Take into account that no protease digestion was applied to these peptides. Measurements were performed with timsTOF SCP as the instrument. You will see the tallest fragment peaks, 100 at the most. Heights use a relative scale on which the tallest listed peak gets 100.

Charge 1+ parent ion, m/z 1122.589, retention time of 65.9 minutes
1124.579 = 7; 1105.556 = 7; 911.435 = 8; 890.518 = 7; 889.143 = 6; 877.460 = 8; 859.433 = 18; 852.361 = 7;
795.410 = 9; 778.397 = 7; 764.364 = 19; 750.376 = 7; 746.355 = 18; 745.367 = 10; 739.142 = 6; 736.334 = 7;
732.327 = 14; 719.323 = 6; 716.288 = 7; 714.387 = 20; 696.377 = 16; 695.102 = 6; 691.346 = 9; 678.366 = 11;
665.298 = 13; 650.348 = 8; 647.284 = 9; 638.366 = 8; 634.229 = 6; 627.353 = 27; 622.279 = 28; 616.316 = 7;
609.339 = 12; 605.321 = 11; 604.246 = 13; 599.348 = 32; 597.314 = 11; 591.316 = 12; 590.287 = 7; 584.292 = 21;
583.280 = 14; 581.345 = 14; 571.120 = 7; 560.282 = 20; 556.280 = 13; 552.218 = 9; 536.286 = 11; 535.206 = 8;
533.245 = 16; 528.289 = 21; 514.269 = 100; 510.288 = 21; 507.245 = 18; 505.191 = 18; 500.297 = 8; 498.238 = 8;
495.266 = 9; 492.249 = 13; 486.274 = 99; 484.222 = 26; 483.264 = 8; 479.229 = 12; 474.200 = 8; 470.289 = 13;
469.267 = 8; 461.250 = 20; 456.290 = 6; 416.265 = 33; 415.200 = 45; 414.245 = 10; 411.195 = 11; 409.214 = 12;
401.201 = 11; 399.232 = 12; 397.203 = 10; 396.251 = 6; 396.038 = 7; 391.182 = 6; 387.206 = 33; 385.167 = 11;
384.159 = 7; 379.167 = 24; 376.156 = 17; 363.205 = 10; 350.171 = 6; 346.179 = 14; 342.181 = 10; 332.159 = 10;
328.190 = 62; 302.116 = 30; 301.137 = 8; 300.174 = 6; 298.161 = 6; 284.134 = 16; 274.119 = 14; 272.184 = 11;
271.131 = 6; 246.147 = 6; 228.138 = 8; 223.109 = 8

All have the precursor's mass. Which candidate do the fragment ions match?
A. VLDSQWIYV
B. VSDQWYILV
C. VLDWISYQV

C (VLDWISYQV). Totals of matched b and y ions: 2 for A, 0 for B and 9 for C.

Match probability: 99%
Annotated peaks:
228.138 → y2-H2O
246.147 → y2
328.190 → b3
379.167 → int(SYQ)
387.206 → int(WIS)
409.214 → y3
415.200 → int(LDW)
486.274 → a4
492.249 → int(ISYQ)
514.269 → b4
528.289 → int(LDWI)
591.316 → y5-H2O
609.339 → y5
627.353 → b5
696.377 → b6-H2O
714.387 → b6
778.397 → y6-NH3
795.410 → y6
859.433 → b7-H2O
877.460 → b7
1105.556 → prec-NH3